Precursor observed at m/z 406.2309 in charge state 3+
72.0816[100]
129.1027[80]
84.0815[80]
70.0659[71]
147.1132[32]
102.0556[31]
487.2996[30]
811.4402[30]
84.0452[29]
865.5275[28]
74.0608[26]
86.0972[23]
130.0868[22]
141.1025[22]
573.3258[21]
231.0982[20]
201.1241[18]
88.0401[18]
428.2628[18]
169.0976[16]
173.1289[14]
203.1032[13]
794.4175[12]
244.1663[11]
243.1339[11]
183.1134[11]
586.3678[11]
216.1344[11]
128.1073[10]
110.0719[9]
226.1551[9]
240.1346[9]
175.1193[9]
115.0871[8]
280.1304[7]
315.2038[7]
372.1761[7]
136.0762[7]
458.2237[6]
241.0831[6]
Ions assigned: 72.0816 imm. V | 129.1027 y1-H2O | 84.0815 imm. K-NH3 | 70.0659 imm. P | 147.1132 y1 | 102.0556 imm. E | 84.0452 imm. E-H2O | 74.0608 y1++ | 130.0868 y1-NH3 | 573.3258 y5 | 201.1241 b2 | 173.1289 a2 | 183.1134 b2-H2O | 315.2038 internal-VSK
Peptide: VTEVSKPVTEK
Match probability: 90%
Mods: none | Precursor error: -0.2 ppm | Protein: Uncharacterized protein (SMACR_03978, A0A8S9A0S3) | Taxon: Sordaria macrospora

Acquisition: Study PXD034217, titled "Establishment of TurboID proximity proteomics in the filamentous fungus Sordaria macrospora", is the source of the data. Organism: Sordaria macrospora. Recorded for this sample: material: mycelium; medium: Sordaria Westergaard's medium with 50 nM biotin and 40 mg/L arginine; time: 4 days growth; treatment: biotin boost 10 µM, 30 min; extract: biotin affinity purification (Strep-Tactin). For digestion, trypsin was used. For these measurements the instrument was Q Exactive HF. Fragment peaks have been charge-reduced to 1+ wherever their charge could be determined.